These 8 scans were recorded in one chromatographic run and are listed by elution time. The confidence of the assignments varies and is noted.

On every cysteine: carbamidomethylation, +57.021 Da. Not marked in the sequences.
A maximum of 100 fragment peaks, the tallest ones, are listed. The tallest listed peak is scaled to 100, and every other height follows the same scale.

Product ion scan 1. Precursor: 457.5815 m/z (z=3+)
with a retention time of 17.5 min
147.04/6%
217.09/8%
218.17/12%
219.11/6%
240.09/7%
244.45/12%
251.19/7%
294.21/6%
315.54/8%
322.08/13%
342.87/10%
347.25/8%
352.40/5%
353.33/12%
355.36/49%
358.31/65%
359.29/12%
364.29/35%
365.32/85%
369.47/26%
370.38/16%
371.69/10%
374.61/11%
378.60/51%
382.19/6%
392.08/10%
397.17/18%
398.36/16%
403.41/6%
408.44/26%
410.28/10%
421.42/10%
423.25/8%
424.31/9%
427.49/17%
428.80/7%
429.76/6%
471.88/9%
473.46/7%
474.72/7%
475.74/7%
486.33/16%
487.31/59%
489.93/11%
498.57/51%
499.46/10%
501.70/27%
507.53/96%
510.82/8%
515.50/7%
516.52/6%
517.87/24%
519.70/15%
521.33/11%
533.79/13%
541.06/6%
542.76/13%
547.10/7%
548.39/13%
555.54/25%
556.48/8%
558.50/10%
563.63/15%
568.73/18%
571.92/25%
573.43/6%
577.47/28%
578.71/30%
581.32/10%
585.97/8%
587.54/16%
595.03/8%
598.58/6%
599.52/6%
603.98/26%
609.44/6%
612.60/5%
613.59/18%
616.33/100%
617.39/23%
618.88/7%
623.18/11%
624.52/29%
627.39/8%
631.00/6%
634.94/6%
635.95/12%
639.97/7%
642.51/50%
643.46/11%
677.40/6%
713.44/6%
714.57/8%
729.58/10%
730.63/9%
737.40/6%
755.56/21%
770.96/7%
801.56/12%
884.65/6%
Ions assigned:
mz,ion
487.31,y4
616.33,y5
729.58,y6
365.32,y6++
507.53,y9++
358.31,b3
642.51,b6
322.08,b6++
755.56,b7
378.60,b7++
884.65,b8
359.29,b3 iso1
617.39,y5 iso1
643.46,b6 iso1
ID: [+27.9949]-EVTVQGLEPSRK, medium, 65%; EVT[+27.9949]VQGLEPSRK, very low, 20%

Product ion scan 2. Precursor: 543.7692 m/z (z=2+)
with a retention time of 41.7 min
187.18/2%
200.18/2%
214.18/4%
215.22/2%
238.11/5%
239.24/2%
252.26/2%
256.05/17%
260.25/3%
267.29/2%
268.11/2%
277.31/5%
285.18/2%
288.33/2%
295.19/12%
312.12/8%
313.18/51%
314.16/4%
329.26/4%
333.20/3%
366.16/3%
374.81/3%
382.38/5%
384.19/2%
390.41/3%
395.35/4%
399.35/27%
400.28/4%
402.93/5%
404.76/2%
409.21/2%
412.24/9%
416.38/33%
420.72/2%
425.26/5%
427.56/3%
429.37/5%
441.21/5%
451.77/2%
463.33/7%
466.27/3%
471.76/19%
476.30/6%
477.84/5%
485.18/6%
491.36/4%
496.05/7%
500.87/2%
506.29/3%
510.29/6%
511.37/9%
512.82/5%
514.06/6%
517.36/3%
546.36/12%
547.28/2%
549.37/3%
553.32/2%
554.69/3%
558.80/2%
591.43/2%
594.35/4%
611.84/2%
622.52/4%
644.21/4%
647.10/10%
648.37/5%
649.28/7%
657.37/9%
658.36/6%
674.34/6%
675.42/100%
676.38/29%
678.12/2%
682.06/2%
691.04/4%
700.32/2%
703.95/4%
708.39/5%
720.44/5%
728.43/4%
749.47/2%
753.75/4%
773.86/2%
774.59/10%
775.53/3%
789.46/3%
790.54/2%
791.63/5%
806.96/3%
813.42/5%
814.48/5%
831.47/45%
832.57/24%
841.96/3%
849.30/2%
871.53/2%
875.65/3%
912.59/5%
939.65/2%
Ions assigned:
mz,ion
312.12,y2
399.35,y3
546.36,y4
675.42,y5
774.59,y6
831.47,y7
416.38,y7++
256.05,b2
313.18,b3
412.24,b4
657.37,y5-H2O
813.42,y7-H2O
814.48,y7-NH3
238.11,b2-H2O
295.19,b3-H2O or y2-NH3
400.28,y3 iso1
547.28,y4 iso1
676.38,y5 iso1
832.57,y7 iso1
ID: [+27.9949]-VQGVEFSHR, medium, 80%

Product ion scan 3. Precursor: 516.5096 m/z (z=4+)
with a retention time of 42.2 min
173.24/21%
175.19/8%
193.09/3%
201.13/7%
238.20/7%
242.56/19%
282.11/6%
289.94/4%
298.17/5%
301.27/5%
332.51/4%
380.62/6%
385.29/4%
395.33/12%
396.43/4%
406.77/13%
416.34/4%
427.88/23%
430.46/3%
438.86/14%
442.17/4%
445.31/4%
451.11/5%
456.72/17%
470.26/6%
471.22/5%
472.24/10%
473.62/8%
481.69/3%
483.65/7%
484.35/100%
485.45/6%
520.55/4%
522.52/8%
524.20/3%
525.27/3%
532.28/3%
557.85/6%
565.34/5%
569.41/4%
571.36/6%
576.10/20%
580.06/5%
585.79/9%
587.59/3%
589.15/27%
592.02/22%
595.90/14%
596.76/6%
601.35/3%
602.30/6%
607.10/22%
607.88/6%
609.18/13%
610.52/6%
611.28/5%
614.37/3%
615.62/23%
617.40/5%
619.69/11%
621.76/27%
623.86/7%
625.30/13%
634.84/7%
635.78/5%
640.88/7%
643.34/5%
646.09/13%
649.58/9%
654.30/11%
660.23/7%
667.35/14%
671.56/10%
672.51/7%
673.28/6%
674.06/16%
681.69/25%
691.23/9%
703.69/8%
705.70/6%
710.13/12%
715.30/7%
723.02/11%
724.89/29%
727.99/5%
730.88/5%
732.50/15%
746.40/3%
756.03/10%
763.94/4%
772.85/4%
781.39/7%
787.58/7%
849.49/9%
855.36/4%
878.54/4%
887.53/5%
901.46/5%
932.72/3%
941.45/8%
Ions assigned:
mz,ion
427.88,b8++
756.03,b14-H2O++
ID: QLRSGALQIESSEESDQGK at M+1, very low, 35%

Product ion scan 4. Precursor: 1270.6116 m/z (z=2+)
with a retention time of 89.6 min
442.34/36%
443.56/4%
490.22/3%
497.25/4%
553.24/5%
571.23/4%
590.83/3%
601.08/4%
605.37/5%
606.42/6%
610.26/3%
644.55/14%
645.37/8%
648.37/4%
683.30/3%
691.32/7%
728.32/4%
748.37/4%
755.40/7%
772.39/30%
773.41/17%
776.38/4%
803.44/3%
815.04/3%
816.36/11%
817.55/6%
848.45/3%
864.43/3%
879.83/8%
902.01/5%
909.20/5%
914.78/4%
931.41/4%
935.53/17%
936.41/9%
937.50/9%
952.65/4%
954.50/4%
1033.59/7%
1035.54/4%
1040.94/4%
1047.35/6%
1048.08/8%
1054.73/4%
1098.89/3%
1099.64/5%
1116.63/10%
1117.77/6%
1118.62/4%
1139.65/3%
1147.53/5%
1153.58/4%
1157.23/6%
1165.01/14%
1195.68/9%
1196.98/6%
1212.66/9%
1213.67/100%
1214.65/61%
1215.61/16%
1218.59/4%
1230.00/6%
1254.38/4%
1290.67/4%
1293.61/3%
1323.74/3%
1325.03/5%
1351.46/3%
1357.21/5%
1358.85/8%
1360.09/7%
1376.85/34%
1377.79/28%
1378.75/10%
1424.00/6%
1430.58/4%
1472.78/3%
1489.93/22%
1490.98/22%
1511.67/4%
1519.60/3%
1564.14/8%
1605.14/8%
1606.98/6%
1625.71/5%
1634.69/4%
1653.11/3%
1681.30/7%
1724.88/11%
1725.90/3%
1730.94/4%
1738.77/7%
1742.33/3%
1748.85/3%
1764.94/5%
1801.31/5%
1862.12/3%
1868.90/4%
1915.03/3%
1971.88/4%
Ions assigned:
mz,ion
442.34,y4
816.36,y7
931.41,y8
1116.63,y10
1213.67,y11
1376.85,y12
1489.93,y13
1605.14,y14
1764.94,y15
1165.01,y20++
776.38,b7
1724.88,b15
1099.64,y10-NH3
1195.68,y11-H2O
1358.85,y12-H2O
1472.78,y13-NH3
644.55,b6-H2O
1033.59,b9-H2O
1147.53,b10-NH3
748.37,a7
817.55,y7 iso1
1117.77,y10 iso1
1214.65,y11 iso1
1377.79,y12 iso1
1490.98,y13 iso1
1725.90,b15 iso1
ID: [+27.9949]-IASFSQNCDIYPGKDFVQPPTK, fairly high, 85%

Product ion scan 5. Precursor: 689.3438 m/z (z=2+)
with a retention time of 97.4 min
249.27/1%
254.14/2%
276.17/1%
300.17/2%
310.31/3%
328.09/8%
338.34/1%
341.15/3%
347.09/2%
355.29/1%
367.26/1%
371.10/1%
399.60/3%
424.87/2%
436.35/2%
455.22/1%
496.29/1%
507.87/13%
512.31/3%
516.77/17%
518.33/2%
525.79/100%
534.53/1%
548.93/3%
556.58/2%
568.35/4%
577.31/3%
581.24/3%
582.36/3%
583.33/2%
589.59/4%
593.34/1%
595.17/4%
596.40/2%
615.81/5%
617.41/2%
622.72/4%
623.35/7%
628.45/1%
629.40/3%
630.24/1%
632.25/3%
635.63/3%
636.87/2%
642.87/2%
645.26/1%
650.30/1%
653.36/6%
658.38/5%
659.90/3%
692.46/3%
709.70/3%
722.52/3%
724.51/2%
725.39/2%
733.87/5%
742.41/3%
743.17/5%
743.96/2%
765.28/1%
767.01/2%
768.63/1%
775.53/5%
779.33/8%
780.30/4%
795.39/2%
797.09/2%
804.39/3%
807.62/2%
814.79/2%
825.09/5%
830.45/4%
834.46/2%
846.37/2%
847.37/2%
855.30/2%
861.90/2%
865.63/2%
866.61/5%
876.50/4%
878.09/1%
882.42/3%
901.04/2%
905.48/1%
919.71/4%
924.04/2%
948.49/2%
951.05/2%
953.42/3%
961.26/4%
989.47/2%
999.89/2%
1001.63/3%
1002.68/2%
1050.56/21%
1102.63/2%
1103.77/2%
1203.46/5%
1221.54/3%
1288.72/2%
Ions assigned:
mz,ion
595.17,y5
692.46,y6
779.33,y7
953.42,y9
1050.56,y10
525.79,y10++
328.09,b2
512.31,b4
882.42,b8
1203.46,b11
577.31,y5-H2O
516.77,y10-H2O++
581.24,b5-H2O
780.30,y7 iso1
ID: [+27.9949]-WLPSSSPVTGYR, fairly high, 85%

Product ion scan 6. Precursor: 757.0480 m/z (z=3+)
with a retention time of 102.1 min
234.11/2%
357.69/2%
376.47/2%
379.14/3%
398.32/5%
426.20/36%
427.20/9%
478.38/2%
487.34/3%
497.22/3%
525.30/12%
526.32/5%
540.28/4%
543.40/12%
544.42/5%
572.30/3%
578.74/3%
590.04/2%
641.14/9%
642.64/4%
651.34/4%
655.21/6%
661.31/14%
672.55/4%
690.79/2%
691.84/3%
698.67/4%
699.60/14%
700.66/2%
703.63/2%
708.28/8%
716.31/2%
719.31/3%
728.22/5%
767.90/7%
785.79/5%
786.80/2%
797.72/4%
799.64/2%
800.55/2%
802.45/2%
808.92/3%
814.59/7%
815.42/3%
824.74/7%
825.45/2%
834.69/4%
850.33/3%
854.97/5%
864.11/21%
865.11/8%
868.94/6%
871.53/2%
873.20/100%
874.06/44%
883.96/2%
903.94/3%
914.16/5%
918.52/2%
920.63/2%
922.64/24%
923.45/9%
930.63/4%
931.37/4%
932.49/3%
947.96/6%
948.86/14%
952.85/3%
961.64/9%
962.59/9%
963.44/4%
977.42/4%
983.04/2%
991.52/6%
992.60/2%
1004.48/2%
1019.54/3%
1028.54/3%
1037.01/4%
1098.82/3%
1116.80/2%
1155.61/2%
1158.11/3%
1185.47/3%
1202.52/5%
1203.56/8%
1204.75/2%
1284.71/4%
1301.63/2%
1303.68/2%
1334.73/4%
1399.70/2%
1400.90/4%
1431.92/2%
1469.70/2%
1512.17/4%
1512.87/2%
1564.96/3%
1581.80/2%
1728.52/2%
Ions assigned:
mz,ion
234.11,y2
543.40,y5
699.60,y7
961.64,y9
1155.61,y11
1284.71,y12
1431.92,y13
873.20,y16++
922.64,y17++
661.31,y18+++
426.20,b3
525.30,b4
398.32,a3
864.11,b15++ or y16-H2O++
427.20,b3 iso1
526.32,b4 iso1
544.42,y5 iso1
700.66,y7 iso1
ID: [+27.9949]-FLHVPDTFEGHFDGVPVISK, fairly high, 85%

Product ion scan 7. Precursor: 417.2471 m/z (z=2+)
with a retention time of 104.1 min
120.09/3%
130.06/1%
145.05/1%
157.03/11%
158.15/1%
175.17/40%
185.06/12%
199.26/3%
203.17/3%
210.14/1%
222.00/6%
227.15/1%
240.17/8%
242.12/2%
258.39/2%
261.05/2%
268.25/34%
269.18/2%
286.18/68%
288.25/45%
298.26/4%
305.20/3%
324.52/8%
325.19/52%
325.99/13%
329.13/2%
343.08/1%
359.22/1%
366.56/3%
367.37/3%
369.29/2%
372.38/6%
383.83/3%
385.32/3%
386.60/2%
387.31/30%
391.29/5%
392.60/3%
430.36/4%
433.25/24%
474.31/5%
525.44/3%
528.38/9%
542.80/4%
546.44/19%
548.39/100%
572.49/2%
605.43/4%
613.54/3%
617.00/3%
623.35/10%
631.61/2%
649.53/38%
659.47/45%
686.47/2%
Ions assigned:
mz,ion
175.17,y1
288.25,y2
548.39,y4
649.53,y5
325.19,y5++
185.06,b2
286.18,b3
433.25,b4
546.44,b5
659.47,b6
268.25,b3-H2O
528.38,b5-H2O
157.03,a2 or y1-H2O
120.09,Imm-F
ID: [+27.9949]-GVTFLLR, fairly high, 90%

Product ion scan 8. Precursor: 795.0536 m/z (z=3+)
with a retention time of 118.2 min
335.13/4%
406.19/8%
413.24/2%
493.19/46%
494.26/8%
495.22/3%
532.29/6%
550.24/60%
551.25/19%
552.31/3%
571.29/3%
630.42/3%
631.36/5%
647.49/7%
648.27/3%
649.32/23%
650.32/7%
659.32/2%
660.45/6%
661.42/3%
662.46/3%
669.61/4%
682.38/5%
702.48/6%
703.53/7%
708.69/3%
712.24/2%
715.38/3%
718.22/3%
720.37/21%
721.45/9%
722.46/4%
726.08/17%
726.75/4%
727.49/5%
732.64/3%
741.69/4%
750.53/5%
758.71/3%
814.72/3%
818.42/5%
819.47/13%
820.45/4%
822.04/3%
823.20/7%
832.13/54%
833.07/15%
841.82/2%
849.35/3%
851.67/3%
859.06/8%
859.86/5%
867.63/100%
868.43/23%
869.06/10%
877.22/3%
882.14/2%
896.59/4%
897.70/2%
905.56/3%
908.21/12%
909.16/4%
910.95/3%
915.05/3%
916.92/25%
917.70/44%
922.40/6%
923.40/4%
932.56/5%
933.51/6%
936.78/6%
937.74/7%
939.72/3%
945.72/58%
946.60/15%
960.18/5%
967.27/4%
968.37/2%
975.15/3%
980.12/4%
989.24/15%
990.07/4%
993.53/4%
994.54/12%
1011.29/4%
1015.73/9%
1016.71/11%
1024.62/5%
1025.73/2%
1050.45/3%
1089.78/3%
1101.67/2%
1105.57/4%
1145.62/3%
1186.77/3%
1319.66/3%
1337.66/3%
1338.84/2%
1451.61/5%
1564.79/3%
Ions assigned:
mz,ion
335.13,y2
406.19,y3
493.19,y4
550.24,y5
649.32,y6
720.37,y7
819.47,y8
994.54,b9
1451.61,b13
1564.79,b14
832.13,b15++
867.63,b16++
917.70,b17++
945.72,b18++
859.06,b16-H2O++
1016.71,y19-H2O++ or b20-NH3++
494.26,y4 iso1
551.25,y5 iso1
650.32,y6 iso1
721.45,y7 iso1
820.45,y8 iso1
ID: AN[+0.9840]FDAQQFAGTWLLVAVGSACR, very low, 20%; ANFDAQ[+0.9840]QFAGTWLLVAVGSACR, very low, 15%

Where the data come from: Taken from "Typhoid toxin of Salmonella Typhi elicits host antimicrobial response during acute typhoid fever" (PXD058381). Sample: Homo sapiens. The sample: material: blood plasma, immunodepleted of 14 abundant proteins. The protease used was trypsin. Instrument used: LTQ Orbitrap Elite. Fragmentation used: CID. MS2 resolution: low (0.5 m/z tolerance).